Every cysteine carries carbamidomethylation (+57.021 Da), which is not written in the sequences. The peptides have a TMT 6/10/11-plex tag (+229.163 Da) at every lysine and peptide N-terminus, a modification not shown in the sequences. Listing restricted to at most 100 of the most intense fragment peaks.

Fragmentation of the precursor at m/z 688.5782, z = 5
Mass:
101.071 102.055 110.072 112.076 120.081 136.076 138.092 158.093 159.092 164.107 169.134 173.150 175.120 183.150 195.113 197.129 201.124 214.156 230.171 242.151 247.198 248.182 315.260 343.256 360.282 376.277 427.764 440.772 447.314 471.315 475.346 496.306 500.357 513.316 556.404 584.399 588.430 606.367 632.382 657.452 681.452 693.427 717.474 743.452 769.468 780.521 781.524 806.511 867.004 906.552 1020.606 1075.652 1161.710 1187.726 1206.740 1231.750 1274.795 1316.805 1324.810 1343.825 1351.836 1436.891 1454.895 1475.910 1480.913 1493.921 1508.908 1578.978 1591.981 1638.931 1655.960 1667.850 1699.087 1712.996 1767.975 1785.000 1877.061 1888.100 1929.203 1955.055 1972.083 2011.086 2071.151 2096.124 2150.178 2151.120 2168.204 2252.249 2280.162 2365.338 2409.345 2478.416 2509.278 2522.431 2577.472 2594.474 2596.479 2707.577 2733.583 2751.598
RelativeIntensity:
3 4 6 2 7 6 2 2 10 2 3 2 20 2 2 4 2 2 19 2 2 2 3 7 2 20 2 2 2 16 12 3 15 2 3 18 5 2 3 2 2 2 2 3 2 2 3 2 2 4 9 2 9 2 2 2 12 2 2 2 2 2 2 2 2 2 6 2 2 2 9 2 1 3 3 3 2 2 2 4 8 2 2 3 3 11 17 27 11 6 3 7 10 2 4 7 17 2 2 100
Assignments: 376.277: y1; 230.171: whole tag; 1274.795: b8; 475.346: y2; 2280.162: b16; 2151.120: b15; 1161.710: b7; 120.081: imm. F; 136.076: imm. Y; 1508.908: b10; 110.072: imm. H; 588.430: y3; 102.055: imm. E; 1712.996: b12; 1480.913: a10; 717.474: y4
Rank 1: TMSAALKIPHFGYCDEIDLTELVK
Estimated probability: 0.90
Close rivals: none
Mods: only the fixed ones
Explained intensity: 23%
Bonds covered: 10 of 23
Protein's organism: Homo sapiens

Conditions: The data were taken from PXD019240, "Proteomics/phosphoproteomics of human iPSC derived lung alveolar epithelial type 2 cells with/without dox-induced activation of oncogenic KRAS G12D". Biological source: Homo sapiens. Sample details: strain: iPSC line with NKX2-1 GFP and SFTPC tdTomato reporters; material: iPSC-derived alveolar epithelial type 2 cells; genotype: doxycycline-inducible KRAS G12D in AAVS1; extract: whole proteome; tmt mix: doxycycline vs vehicle. Protein digestion was performed with trypsin. The instrument was Q Exactive HF-X. Processing: isotope clusters collapsed and converted to charge 1; other peaks left as measured.